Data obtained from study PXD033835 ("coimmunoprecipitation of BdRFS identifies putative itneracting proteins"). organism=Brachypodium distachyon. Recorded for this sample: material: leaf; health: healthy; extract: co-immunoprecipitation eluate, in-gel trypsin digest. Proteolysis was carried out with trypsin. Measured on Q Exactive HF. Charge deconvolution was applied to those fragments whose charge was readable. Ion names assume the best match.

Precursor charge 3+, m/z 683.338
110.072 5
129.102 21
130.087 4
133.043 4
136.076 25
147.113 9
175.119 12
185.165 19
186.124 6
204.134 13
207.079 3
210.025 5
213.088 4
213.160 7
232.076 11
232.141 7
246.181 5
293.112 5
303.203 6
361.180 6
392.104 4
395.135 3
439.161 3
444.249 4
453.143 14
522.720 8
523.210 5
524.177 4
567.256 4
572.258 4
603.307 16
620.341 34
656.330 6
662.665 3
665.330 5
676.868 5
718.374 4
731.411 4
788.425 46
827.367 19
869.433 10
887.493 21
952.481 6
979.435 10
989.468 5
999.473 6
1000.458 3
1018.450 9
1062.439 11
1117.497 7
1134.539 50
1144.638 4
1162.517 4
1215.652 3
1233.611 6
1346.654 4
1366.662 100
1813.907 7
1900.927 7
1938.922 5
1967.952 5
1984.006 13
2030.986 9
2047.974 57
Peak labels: imm(H) 110.072; y1 175.119; a2 207.079; y3 361.180; y8^2 444.249; b11-18^2 522.720; b12-18^2 572.258; y5 603.307; y13^2 676.868; y6 731.411; y7 788.425; y8 887.493; b11 1062.439; y11 1144.638; y12 1215.652; y18 1813.907; y19 1900.927
Possible identities:
  M[+15.9949]SGGD[-18.0106]HIHAGTVVGKLEGER, 0.45
  M[+15.9949]S[-18.0106]GGDHIHAGTVVGKLEGER, 0.35
  something unlisted, 0.20
Precursor neutral mass: 2046.992 Da